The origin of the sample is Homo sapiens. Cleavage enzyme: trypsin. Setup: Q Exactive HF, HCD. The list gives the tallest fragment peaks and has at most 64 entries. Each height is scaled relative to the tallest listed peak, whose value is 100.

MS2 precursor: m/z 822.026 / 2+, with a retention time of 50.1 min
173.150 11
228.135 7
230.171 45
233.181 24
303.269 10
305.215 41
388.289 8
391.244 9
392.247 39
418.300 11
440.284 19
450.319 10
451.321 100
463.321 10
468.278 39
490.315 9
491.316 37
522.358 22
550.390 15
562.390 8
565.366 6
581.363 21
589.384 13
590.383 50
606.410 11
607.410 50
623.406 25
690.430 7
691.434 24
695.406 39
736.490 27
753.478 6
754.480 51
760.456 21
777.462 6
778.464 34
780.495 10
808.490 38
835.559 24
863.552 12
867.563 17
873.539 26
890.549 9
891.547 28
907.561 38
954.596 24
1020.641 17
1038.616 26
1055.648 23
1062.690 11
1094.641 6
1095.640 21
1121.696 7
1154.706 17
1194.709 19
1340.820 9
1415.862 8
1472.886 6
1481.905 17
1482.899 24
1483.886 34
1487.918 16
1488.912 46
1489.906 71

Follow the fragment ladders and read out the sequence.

For the precursor at m/z 822.026 in charge state 2+, the neutral mass is 1642.037 Da.

Reading the y ions from the C-terminus, with water plus a proton (19.018) as the start:
y1 451.321: +432.303 = K(+304.21)
y2 522.358: +71.037 = A
y3 623.406: +101.048 = T
y4 736.490: +113.084 = L/I
y5 835.559: +99.069 = V
y7 1062.690: +227.131 = a gap, perhaps A + R, or L/I + N, or Q + V
End of the y ladder to MH+: 580.35 = a gap, perhaps L/I + Y, after taking off the terminal +304.21

b ladder as read from the N-terminus, with a proton (1.007) as the base:
b1 468.278: +467.271 = Y with the terminal +304.21
b2 581.363: +113.085 = L/I
b3 695.406: +114.043 = N
b4 808.490: +113.084 = L/I
b5 907.561: +99.071 = V
b6 1020.641: +113.080 = L/I
b7 1121.696: +101.055 = T
Subtracting water and the last b ion from MH+: 503.34 = a gap, perhaps A + K(+304.21)

Match: [+304.2071]-YLNIVLTAK[+304.2071], calculated mass 1642.031 Da. The steps do not tell L from I, so the letters chosen there are not shown by the ladders.

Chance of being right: 99%
Matched peaks:
  305.215 intact tag
  440.284 a1
  451.321 y1
  468.278 b1
  522.358 y2
  581.363 b2
  623.406 y3
  695.406 b3
  736.490 y4
  780.495 a4
  808.490 b4
  835.559 y5
  907.561 b5
  1020.641 b6
  1062.690 y7
  1121.696 b7